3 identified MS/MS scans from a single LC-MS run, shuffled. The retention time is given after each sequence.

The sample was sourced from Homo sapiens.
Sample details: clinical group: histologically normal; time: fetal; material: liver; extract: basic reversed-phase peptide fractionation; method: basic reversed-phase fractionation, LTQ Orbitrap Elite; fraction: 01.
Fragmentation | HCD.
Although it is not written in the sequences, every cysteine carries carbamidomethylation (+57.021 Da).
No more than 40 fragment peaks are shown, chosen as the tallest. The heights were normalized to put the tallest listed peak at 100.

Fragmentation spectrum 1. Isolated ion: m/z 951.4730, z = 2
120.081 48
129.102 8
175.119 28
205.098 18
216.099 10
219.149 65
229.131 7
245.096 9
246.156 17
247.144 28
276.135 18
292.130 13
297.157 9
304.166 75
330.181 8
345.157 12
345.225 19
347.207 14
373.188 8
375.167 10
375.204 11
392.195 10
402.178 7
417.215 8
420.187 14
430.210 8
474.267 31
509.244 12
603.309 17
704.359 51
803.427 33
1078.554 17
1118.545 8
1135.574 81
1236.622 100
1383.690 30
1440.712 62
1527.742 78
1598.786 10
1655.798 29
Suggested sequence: VFGASGFTGQFVTEEVAR
Probability: 99%
Alternatives: none found
Marked peaks:
  120.081 F immonium
  175.119 y1
  205.098 int(FG)
  216.099 int(GAS)
  219.149 a2
  229.131 b2-H2O
  246.156 y2
  247.144 b2
  276.135 int(QF)
  292.130 int(SGF)
  304.166 b3
  345.225 y3
  347.207 a4
  375.204 b4
  474.267 y4
  603.309 y5
  704.359 y6
  803.427 y7
  1078.554 y9
  1118.545 y10-NH3
  1135.574 y10
  1236.622 y11
  1383.690 y12
  1440.712 y13
  1527.742 y14
  1598.786 y15
  1655.798 y16
Elution time: 81.4 minutes

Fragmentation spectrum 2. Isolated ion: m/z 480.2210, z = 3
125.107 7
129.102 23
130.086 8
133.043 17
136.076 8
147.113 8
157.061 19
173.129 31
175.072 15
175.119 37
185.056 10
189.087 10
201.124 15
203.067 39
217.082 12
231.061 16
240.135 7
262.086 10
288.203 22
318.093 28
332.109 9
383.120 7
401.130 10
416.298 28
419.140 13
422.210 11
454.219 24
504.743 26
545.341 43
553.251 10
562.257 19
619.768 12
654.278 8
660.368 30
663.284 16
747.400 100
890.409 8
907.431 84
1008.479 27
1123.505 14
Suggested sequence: LSDDTCSDEKIR
Probability: 99%
Alternatives: none found
Marked peaks:
  133.043 C(cam) immonium
  173.129 a2
  175.072 int(SD-CO)
  175.119 y1
  185.056 int(SD-H2O)
  189.087 int(DT-CO)
  201.124 b2
  203.067 int(SD)
  217.082 int(DT)
  231.061 int(DD)
  262.086 int(TC)
  288.203 y2
  318.093 int(SDD)
  332.109 int(DDT)
  416.298 y3
  419.140 int(SDDT)
  454.219 y7^2
  504.743 y8^2
  545.341 y4
  553.251 y9-H2O^2
  562.257 y9^2
  619.768 y10^2
  654.278 y11-H2O^2
  660.368 y5
  663.284 y11^2
  747.400 y6
  890.409 y7-NH3
  907.431 y7
  1008.479 y8
  1123.505 y9
Elution time: 24.2 minutes

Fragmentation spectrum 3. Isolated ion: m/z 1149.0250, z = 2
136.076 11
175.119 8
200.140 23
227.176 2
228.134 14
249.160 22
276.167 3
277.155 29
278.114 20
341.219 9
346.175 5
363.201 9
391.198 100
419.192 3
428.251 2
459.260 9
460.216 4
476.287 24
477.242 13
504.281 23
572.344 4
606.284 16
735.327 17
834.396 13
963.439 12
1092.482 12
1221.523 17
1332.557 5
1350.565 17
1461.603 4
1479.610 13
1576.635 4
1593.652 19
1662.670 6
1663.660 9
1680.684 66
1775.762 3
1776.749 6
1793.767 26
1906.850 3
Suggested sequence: LYNIISNEEEEEVEENSTR
Probability: 99%
Alternatives: none found
Marked peaks:
  136.076 Y immonium
  175.119 y1
  200.140 int(NI-CO)
  227.176 int(II)
  228.134 int(NI)
  249.160 a2
  276.167 y2
  277.155 b2
  278.114 int(YN)
  341.219 int(NII)
  346.175 y3-NH3
  363.201 y3
  391.198 b3
  428.251 int(NIIS)
  460.216 y4-NH3
  476.287 a4
  477.242 y4
  504.281 b4
  606.284 y5
  735.327 y6
  834.396 y7
  963.439 y8
  1092.482 y9
  1221.523 y10
  1332.557 y11-H2O
  1350.565 y11
  1461.603 y12-H2O
  1479.610 y12
  1576.635 y13-NH3
  1593.652 y13
  1662.670 y14-H2O
  1663.660 y14-NH3
  1680.684 y14
  1775.762 y15-H2O
  1776.749 y15-NH3
  1793.767 y15
  1906.850 y16
Elution time: 69.5 minutes